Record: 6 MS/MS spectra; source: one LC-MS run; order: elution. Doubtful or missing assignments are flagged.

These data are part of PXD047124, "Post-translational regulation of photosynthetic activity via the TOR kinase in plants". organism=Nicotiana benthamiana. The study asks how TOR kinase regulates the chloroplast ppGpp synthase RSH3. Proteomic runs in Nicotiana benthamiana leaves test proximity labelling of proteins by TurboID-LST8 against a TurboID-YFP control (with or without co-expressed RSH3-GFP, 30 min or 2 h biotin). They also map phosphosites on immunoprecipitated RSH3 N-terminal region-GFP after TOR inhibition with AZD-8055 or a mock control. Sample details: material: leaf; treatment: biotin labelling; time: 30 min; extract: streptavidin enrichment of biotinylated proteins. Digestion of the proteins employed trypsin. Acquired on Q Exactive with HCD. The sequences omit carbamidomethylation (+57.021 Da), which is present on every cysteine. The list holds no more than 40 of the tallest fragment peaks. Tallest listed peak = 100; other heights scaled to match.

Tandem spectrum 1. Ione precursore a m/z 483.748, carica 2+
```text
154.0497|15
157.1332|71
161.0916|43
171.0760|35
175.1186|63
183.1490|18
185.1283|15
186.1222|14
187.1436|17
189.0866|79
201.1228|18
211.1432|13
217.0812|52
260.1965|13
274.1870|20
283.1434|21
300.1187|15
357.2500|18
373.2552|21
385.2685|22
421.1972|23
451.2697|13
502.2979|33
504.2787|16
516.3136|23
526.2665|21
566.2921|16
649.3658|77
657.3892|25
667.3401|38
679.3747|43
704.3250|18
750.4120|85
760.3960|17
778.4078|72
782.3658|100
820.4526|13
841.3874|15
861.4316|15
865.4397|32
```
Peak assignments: 175.1186: y1, 274.1870: y2, 373.2552: y3, 502.2979: y4, 649.3658: y5, 778.4078: y6, 865.4397: y7, 189.0866: b2, 760.3960: y6-H2O, 171.0760: b2-H2O, 300.1187: b3-H2O, 161.0916: a2
Best hit: TSEFEVVR - almost certain, 99%
Theoretical neutral mass: 965.4818 Da | Intensity explained: 40% | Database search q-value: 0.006 | Observed mass: 965.481 Da

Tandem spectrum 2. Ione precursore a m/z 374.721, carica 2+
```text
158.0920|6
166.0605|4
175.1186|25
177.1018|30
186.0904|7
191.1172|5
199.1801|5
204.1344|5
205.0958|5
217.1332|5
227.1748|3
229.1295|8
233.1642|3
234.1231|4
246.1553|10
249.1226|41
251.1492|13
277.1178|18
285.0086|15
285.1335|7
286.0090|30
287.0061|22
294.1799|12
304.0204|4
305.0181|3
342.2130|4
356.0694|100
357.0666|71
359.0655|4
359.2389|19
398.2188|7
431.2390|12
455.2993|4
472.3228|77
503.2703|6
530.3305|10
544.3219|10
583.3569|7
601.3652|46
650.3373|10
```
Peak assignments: 601.3652: y6, 205.0958: b2, 503.2703: b5, 177.1018: a2
Best hit: FGLQGVK - less likely, 30%
Observed mass: 747.427 Da

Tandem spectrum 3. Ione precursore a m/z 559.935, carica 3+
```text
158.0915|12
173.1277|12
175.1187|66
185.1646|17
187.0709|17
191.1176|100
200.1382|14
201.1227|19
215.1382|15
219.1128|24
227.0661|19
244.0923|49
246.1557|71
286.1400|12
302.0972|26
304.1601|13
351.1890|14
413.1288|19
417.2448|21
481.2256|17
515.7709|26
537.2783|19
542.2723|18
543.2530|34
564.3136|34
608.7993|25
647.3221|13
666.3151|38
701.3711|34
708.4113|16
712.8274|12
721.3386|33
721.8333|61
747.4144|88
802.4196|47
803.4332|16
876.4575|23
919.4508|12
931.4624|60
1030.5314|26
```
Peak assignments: no ion series assigned
Best hit: none found
Observed mass: 1676.783 Da

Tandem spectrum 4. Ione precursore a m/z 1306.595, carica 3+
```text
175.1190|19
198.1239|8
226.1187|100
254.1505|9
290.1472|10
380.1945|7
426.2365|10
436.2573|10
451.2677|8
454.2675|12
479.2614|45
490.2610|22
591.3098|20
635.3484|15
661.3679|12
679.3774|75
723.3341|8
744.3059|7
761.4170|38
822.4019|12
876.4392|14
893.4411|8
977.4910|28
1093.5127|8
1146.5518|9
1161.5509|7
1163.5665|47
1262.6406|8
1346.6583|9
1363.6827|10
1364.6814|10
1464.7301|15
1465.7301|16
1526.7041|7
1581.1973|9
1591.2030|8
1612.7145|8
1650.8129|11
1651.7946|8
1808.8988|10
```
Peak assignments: no ion series assigned
Best hit: unidentified
Observed mass: 3916.763 Da

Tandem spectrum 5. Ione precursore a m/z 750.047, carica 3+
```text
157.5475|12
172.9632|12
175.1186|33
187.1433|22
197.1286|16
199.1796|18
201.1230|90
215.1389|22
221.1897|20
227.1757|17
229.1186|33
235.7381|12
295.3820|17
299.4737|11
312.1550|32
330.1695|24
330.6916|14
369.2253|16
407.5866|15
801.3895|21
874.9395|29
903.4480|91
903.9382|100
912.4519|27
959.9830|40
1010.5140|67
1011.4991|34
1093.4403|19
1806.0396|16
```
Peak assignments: no ion series assigned
Best hit: no peptide assigned
Observed mass: 2247.119 Da

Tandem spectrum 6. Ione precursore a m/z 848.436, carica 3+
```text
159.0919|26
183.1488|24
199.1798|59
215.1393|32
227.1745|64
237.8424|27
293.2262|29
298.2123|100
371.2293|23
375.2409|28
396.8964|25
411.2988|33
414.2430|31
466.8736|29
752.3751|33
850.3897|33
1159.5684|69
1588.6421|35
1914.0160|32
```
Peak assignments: no ion series assigned
Best hit: no peptide assigned
Observed mass: 2542.286 Da